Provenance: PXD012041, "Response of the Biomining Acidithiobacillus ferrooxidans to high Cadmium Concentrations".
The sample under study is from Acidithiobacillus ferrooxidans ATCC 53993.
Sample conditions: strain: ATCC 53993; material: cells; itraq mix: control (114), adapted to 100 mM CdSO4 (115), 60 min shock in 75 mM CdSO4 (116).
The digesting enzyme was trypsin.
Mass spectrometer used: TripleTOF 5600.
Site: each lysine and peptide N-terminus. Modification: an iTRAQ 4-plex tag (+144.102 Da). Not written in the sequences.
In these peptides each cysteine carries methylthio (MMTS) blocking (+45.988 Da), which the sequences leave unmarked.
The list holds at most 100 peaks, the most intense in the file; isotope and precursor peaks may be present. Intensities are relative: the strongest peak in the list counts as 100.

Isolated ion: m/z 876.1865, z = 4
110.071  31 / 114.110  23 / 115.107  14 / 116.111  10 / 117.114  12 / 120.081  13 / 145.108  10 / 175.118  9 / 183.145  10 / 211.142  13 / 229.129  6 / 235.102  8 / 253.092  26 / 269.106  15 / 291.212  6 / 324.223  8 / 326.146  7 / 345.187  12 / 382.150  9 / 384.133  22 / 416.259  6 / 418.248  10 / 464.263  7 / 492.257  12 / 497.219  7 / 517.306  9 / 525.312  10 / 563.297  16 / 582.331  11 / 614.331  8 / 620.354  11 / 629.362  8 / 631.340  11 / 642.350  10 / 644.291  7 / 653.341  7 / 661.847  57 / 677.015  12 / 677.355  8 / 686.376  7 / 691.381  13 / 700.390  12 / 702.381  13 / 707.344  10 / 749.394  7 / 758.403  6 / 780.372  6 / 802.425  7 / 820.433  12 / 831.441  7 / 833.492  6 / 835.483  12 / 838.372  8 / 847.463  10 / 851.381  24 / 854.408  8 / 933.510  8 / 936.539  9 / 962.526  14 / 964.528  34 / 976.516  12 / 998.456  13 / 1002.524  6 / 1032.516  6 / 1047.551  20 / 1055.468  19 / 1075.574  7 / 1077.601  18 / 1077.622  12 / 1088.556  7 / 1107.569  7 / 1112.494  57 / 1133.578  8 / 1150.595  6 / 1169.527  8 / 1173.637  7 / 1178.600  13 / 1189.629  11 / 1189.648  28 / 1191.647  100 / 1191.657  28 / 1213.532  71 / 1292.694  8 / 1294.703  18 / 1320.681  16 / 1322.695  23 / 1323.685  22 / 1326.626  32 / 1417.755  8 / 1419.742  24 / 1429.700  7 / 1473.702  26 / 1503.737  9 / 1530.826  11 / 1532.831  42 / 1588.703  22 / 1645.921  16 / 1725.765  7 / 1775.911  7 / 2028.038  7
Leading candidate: AEFAKELNMPIIMHDFLTGGFCANTGLAR
Certainty: almost certain
Lower-ranked matches: -
Modified residues: only the fixed ones
Backbone bonds with an ion: 25 of 28
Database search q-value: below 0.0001
Source protein: Ribulose bisphosphate carboxylase large chain 1 (cbbL1, P0C916)
Observed mass: 3500.717 Da
Residues the ladder does not order: A1-E2, G26-A28
Peak annotations: y12 (1213.532) | y11 (1112.494) | b9++ (661.847) | b11 (1532.831) | b6 (964.528) | y13 (1326.626) | imm H (110.071) | b8 (1191.657) | y14 (1473.702) | HD internal (253.092) | y8 (851.381) | b10 (1419.742) | b9 (1322.695) | reporter (114.110) | MHD internal (384.133) | y15 (1588.703) | y10 (1055.468) | a9 (1294.703) | b12 (1645.921) | b4 (563.297) | MH internal (269.106) | reporter (115.107) | imm F (120.081) | PI internal (211.142) | y7 (702.381) | y9 (998.456) | b5 (835.483) | b2 (345.187) | b15+++ (677.015) | reporter (117.114) | b7 (1077.622) | b3 (492.257) | y6 (631.340) | b5++ (418.248) | intact tag (145.108) | reporter (116.111) | a6 (936.539) | y5 (517.306) | y1 (175.118) | b15+++ isotope (677.355) | y6-NH3 (614.331) | a3 (464.263) | y16 (1725.765) | b9-NH3++ (653.341) | b16++ (1088.556) | b8-H2O (1173.637) | y4 (416.259) | b11-NH3++ (758.403) | y2-NH3 (229.129)